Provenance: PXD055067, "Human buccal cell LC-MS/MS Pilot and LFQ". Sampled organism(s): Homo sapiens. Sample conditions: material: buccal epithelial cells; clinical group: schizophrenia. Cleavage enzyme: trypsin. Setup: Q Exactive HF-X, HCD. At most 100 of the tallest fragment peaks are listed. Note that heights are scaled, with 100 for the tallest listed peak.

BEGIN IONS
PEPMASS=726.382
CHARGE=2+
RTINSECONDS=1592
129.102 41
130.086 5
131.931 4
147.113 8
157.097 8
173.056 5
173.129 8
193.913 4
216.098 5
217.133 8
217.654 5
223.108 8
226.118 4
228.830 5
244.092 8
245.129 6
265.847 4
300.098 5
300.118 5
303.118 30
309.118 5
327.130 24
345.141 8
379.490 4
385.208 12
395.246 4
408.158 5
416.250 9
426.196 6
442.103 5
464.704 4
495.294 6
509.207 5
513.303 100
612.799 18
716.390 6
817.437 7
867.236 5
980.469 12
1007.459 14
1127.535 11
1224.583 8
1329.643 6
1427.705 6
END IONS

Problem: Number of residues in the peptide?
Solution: Number of residues: 13.

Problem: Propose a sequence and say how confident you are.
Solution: VKPFM[+31.9898]TGAAEQIK [90%]

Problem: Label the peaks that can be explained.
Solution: {"y1-H2O": 129.10, "y11²⁺": 612.80, "y9": 980.47, "y10": 1127.54, "y11": 1224.58, "y1": 147.11, "y8": 817.44, "y7": 716.39, "y1-NH3": 130.09}

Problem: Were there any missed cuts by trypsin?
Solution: No missed sites.

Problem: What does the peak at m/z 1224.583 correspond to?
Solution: m/z 1224.583 is due to y11, that is, the last 11 residues (PFMTGAAEQIK), charge 1+.

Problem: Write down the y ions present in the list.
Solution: y1, y7, y8, y9, y10 and y11.

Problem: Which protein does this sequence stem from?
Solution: Translationally-controlled tumor protein (TPT1, P13693), residues 111 to 123 (shared; other genes: 1).